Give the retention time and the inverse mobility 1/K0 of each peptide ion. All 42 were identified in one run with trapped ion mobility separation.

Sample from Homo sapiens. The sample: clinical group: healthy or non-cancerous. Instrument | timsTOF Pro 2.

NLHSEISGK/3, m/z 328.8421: 6.0 min, 1/K0 0.697
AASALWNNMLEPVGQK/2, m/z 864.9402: 63.6 min, 1/K0 1.093
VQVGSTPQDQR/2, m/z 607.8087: 7.4 min, 1/K0 0.894
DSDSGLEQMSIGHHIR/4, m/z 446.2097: 28.5 min, 1/K0 0.757
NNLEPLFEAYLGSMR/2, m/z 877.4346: 80.2 min, 1/K0 1.068
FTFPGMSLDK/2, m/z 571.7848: 61.3 min, 1/K0 0.862
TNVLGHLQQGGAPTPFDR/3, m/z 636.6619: 44.0 min, 1/K0 0.835
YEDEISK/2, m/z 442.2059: 8.6 min, 1/K0 0.820
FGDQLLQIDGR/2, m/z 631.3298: 52.9 min, 1/K0 0.928
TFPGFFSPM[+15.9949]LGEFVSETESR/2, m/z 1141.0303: 80.0 min, 1/K0 1.243
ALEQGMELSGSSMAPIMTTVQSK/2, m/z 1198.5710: 63.3 min, 1/K0 1.280
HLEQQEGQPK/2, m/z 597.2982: 3.9 min, 1/K0 0.878
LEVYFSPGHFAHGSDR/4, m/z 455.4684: 38.1 min, 1/K0 0.797
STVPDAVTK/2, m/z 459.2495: 10.4 min, 1/K0 0.792
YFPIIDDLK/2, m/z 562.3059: 67.7 min, 1/K0 0.901
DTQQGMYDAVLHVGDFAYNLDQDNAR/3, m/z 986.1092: 76.7 min, 1/K0 1.049
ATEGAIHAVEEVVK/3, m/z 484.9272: 40.1 min, 1/K0 0.813
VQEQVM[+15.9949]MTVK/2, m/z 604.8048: 18.0 min, 1/K0 0.928
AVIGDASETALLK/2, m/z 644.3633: 43.1 min, 1/K0 1.000
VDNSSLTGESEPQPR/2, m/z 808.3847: 16.1 min, 1/K0 1.037
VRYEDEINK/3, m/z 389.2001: 11.6 min, 1/K0 0.695
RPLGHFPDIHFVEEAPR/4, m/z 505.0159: 45.1 min, 1/K0 0.862
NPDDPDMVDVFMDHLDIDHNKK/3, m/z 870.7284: 67.9 min, 1/K0 0.959
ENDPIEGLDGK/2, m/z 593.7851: 27.2 min, 1/K0 0.893
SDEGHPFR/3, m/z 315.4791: 5.5 min, 1/K0 0.700
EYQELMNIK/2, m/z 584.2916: 39.6 min, 1/K0 0.918
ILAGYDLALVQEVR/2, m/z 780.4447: 66.0 min, 1/K0 1.050
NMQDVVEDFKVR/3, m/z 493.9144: 52.3 min, 1/K0 0.816
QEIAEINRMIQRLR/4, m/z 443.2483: 54.3 min, 1/K0 0.742
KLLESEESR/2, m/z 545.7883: 6.4 min, 1/K0 0.882
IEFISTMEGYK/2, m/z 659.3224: 56.4 min, 1/K0 0.910
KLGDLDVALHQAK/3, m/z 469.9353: 27.6 min, 1/K0 0.810
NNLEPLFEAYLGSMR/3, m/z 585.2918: 80.2 min, 1/K0 0.891
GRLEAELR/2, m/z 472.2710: 12.1 min, 1/K0 0.847
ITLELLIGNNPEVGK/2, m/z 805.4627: 68.5 min, 1/K0 1.076
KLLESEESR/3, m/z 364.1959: 6.4 min, 1/K0 0.696
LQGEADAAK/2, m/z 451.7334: 4.5 min, 1/K0 0.816
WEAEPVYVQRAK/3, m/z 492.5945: 25.2 min, 1/K0 0.838
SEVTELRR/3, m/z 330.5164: 7.7 min, 1/K0 0.683
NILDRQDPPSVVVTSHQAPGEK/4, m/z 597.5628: 29.4 min, 1/K0 0.902
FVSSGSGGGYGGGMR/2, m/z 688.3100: 17.6 min, 1/K0 0.947
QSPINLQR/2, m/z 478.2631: 18.8 min, 1/K0 0.820